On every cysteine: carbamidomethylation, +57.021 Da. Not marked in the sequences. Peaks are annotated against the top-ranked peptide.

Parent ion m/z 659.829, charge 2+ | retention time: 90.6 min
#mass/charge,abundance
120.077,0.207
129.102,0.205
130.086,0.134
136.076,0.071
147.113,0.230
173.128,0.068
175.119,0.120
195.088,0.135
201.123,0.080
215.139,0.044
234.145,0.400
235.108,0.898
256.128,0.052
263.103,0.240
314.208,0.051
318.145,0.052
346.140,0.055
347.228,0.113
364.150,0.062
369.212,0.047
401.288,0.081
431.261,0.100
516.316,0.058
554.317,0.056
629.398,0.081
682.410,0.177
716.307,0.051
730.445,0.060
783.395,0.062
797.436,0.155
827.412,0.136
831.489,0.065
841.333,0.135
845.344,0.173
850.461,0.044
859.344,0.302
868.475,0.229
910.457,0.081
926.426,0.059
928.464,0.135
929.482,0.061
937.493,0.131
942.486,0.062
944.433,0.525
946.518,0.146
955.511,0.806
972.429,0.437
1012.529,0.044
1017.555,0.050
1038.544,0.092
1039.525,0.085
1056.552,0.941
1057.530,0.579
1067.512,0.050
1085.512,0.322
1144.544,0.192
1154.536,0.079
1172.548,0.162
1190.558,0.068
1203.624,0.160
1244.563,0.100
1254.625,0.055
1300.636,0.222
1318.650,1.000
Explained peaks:
129.102: y1-H2O+
130.086: y1-NH3+
147.113: y1+
173.128: internal LS-CO
201.123: internal LS
234.145: y2+
235.108: a2+
263.103: b2+
314.208: internal LSI
346.140: b3-H2O+
347.228: y3+
364.150: b3+
797.436: y7+
841.333: b8-H2O+
850.461: y8-H2O+
859.344: b8+
868.475: y8+
937.493: y9-H2O+
944.433: a9+
955.511: y9+
972.429: b9+
1038.544: y10-H2O+
1039.525: y10-NH3+
1056.552: y10+
1067.512: b10-H2O+
1085.512: b10+
1144.544: a11+
1154.536: b11-H2O+
1172.548: b11+
1203.624: y11+
1318.650: prec+
Plausible peptides:
- DFTSADLSILSK + a sodium ion in place of a proton (+21.982 Da) (site open) [highly likely]
From protein: Cytosol aminopeptidase (g.22067, A0A1B6F8M8)

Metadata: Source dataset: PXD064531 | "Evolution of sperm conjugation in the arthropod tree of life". Experimental condition: organism: Cuerna striata; material: spermatostyles (pooled from several males); extract: SDS-PAGE gel slice, in-gel tryptic digest; fraction: gel slice 4. Digest: trypsin. Recorded on Orbitrap Fusion Lumos.